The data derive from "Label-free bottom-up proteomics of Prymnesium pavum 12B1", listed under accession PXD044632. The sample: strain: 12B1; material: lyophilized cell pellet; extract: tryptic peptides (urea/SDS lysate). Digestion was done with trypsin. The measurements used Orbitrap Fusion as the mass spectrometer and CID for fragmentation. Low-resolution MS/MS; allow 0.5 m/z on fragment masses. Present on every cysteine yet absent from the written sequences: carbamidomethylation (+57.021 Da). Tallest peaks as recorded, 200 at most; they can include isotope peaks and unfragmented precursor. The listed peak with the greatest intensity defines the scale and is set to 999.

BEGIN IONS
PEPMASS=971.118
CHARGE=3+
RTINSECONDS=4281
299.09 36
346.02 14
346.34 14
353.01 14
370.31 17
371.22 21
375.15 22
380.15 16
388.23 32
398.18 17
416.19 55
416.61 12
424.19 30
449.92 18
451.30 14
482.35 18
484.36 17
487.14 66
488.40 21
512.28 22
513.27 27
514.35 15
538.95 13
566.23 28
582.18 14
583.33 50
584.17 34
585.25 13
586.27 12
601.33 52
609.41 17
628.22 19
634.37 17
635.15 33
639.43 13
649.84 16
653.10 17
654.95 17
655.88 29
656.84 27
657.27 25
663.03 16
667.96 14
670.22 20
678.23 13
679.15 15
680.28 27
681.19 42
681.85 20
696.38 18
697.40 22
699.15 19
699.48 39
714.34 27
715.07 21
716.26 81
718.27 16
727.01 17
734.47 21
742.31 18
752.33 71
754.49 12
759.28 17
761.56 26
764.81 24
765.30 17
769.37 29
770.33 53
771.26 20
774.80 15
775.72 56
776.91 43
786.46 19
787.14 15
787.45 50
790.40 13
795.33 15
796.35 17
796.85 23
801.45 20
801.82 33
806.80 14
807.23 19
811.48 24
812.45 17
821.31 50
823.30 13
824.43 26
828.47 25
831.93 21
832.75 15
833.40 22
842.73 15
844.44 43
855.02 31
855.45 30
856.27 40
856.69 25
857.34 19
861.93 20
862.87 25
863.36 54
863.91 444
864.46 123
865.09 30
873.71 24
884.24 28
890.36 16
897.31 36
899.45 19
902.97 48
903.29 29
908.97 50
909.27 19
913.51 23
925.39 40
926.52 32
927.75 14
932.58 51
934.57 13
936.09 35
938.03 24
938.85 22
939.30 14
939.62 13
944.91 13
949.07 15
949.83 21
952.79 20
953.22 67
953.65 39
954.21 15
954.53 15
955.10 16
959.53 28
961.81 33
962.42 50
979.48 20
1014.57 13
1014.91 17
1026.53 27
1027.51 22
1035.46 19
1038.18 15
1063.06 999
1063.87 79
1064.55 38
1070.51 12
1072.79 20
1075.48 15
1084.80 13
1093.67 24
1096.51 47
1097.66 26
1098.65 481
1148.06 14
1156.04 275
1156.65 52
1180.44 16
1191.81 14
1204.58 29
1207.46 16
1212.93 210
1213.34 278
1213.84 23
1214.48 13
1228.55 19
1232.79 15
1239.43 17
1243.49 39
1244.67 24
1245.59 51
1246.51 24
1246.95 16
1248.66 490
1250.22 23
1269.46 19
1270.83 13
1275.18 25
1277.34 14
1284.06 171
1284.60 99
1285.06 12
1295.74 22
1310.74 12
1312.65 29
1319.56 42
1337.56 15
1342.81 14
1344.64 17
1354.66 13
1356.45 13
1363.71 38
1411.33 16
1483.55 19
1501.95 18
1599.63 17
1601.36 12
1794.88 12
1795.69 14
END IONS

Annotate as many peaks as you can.
1096.51: y9, 1312.65: y11, 1063.06: y19++, 1098.65: y20++, 1156.04: y21++, 1213.34: y22++, 1248.66: y23++, 1284.06: y24++, 1319.56: y25++, 416.19: b5, 487.14: b6, 601.33: b7, 716.26: b8, 787.45: b9, 884.24: b10, 769.37: b9-H2O, 1097.66: y9 isotope

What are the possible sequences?
VSSAAANDAPADEALTDSEEPREELPAR
ID confidence: almost certain

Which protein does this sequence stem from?
Uncharacterized protein (AB1Y20_006620, A0AB34J0B8), residues 31 to 58.

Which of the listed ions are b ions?
b5, b6, b7, b8, b9 and b10.

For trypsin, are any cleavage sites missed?
The enzyme failed to cut after R22, giving a count of 1.